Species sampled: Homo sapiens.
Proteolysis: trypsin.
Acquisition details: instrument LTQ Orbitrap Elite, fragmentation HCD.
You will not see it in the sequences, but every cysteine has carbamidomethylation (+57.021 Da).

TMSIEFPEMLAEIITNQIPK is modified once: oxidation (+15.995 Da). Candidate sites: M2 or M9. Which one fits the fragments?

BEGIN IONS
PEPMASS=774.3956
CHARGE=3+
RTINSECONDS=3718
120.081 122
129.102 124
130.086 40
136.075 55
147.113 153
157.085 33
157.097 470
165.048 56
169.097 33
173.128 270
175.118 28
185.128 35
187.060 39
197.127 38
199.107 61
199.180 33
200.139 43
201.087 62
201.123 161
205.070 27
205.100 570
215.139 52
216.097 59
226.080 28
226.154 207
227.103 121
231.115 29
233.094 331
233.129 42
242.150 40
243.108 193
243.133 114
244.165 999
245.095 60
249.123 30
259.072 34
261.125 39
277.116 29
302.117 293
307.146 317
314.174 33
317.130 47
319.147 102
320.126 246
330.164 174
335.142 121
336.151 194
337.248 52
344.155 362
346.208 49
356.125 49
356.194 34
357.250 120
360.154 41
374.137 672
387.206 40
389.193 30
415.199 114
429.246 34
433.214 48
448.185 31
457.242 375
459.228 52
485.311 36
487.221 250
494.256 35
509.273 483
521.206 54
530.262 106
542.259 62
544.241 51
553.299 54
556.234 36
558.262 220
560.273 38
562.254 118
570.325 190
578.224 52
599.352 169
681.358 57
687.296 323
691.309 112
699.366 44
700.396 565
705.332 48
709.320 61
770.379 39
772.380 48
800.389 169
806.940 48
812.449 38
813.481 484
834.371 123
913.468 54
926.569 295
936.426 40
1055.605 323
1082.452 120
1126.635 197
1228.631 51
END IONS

The evidence from b2+ at 233.094, b3+ at 320.126 and b5+ at 562.254 fits M9 and not M2. The location is M9: TMSIEFPEM(+15.99)LAEIITNQIPK.

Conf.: confident
Assigned peaks: 120.081 (immonium F) | 129.102 (y1-H2O+) | 130.086 (y1-NH3+) | 147.113 (y1+) | 173.128 (int SI-CO) | 185.128 (int LA) | 197.127 (int IT-H2O) | 199.107 (int PE-CO) | 201.087 (int AE) | 201.123 (int SI) | 205.100 (a2+) | 215.139 (int IT) | 216.097 (int TN) | 226.154 (y2-H2O+) | 227.103 (int PE) | 233.094 (b2+) | 242.150 (int QI) | 243.108 (int NQ) | 243.133 (int IE) | 244.165 (y2+) | 249.123 (int EF-CO) | 261.125 (int M(+15.99)L) | 277.116 (int EF) | 302.117 (b3-H2O+) | 320.126 (b3+) | 330.164 (int SIE) | 344.155 (int TNQ) | 356.125 (int PEM(+15.99)-H2O) | 356.194 (int NQI) | 357.250 (y3+) | 374.137 (int PEM(+15.99)) | 415.199 (b4-H2O+) | 433.214 (b4+) | 457.242 (int ITNQ) | 485.311 (y4+) | 487.221 (int PEM(+15.99)L) | 521.206 (int FPEM(+15.99)) | 544.241 (b5-H2O+) | 558.262 (int PEM(+15.99)LA) | 562.254 (b5+) | 599.352 (y5+) | 687.296 (int PEM(+15.99)LAE) | 691.309 (b6-H2O+) | 700.396 (y6+) | 709.320 (b6+) | 806.940 (y14++) | 813.481 (y7+) | 926.569 (y8+) | 1055.605 (y9+) | 1082.452 (b9+) | 1126.635 (y10+)